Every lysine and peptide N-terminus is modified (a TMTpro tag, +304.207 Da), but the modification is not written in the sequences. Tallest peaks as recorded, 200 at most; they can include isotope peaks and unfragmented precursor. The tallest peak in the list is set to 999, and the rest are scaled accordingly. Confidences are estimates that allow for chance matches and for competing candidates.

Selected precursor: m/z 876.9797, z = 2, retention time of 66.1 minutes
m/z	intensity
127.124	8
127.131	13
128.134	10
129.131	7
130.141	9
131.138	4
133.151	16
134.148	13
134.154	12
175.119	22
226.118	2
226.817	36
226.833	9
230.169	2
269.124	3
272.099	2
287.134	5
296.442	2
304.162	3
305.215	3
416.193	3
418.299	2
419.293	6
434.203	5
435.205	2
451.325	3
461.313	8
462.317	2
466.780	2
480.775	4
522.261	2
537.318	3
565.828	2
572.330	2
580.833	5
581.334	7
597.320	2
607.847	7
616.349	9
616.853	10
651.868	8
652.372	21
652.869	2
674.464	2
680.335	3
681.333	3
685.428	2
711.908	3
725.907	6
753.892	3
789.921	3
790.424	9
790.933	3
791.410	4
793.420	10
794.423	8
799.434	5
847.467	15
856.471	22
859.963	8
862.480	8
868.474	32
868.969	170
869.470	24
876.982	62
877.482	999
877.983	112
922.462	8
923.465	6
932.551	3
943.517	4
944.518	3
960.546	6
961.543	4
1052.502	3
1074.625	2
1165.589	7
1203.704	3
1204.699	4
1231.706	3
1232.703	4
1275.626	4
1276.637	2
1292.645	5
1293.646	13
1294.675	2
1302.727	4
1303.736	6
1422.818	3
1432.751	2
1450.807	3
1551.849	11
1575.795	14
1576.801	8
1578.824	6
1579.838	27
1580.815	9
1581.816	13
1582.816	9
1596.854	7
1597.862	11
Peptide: RQIEEISAAFER
Confidence: 99%
Could also be: none close
Molecular formula: C70[13C]7H126N20[15N]2O24
Calculated mass: 1751.9491 Da
Mass error: -2.4 ppm
Matched intensity: 18%
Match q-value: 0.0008
Measured neutral mass: 1751.945 Da
Ion assignments: p(2+) at 876.98, p-NH3(2+) at 868.47, y1 at 175.12, reporter ion at 133.15, reporter ion at 127.13, reporter ion at 134.15, reporter ion at 134.15, b8(2+) M+1 at 616.85, reporter ion at 128.13, y7 at 793.42, reporter ion at 130.14, b8(2+) at 616.35, b9(2+) at 651.87, reporter ion at 127.12, b1 at 461.31, y8 at 922.46, y7 M+1 at 794.42, reporter ion at 129.13, b5 at 960.55, y8 M+1 at 923.47, b11 at 1578.82, b9 M+1 at 1303.74, b7(2+) at 580.83, y2-NH3 at 287.13, y3-NH3 at 434.20, y11 at 1292.65, b5 M+1 at 961.54, reporter ion at 131.14, b9 at 1302.73, b5-NH3 at 943.52, b8 M+1 at 1232.70, a8 M+1 at 1204.70, y11-NH3 at 1275.63, tag ion at 305.22, b6(2+) at 537.32, b11(2+) at 789.92, y2 at 304.16, y6 at 680.34, a5 at 932.55, b8 at 1231.71, b5-NH3 M+1 at 944.52, a8 at 1203.70, a3 at 674.46, y11-NH3 M+1 at 1276.64, b1 M+1 at 462.32, b3-NH3 at 685.43, y3-NH3 M+1 at 435.21, y4 at 522.26

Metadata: Cleaved with trypsin. What were the spectra measured on? Orbitrap Fusion Lumos.